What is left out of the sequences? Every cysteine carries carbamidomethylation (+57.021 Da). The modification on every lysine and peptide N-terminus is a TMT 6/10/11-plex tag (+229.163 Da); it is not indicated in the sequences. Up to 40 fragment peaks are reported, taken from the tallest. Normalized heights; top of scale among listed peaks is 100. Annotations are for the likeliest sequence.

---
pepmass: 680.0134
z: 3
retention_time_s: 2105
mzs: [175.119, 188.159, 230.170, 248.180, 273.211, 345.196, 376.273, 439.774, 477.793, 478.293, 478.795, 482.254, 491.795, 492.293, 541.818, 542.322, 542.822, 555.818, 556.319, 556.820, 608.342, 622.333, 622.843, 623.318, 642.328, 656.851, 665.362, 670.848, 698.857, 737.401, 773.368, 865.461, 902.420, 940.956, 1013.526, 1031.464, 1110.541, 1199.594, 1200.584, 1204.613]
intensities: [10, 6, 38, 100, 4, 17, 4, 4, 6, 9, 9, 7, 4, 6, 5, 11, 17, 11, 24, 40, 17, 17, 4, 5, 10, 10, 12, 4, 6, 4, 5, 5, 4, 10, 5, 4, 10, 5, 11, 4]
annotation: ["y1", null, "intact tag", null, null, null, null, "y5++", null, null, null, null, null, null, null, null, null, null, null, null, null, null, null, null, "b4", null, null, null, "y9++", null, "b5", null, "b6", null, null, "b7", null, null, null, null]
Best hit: PAEDMEEEQAFKR (prob. 0.75)

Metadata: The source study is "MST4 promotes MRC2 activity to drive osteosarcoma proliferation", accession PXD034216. Species: Homo sapiens. The protease here was trypsin. For these measurements the instrument was Orbitrap Fusion and fragmentation was done by HCD.